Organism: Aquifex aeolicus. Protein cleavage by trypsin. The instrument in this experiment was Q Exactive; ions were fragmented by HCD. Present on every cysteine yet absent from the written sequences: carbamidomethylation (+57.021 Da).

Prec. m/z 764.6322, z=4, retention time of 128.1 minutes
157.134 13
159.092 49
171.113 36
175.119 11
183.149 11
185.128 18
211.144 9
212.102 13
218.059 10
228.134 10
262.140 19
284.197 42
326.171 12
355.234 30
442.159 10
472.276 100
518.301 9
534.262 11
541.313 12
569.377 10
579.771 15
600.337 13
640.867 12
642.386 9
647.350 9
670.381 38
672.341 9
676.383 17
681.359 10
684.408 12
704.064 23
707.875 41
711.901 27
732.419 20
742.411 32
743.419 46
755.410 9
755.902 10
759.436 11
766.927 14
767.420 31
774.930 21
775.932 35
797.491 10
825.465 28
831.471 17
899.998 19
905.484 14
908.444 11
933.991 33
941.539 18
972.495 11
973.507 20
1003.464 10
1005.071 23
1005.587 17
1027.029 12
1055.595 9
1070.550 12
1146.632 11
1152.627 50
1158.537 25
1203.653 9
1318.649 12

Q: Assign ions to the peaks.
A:
157.134	int(IA-CO)
159.092	W immonium
171.113	b2
183.149	int(PI-CO)
185.128	int(IA)
211.144	int(PI)
212.102	int(PN)
218.059	int(GC)
228.134	int(VQ)
262.140	y2
284.197	b3
326.171	int(PID)
355.234	b4
472.276	y4
541.313	b5
640.867	y12 2+
642.386	y6
676.383	y13 2+
711.901	y14 2+
766.927	y15-H2O 2+
767.420	y15-NH3 2+
775.932	y15 2+
825.465	y16 2+
905.484	y17 2+
933.991	y18 2+
941.539	y9
1003.464	b10
1027.029	y19 2+
1070.550	y20 2+
1152.627	y11

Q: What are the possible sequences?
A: AVIAWGSCASWGCVQAAKPNPTTAVPIDK
Reliability: 0.99
Runners-up: none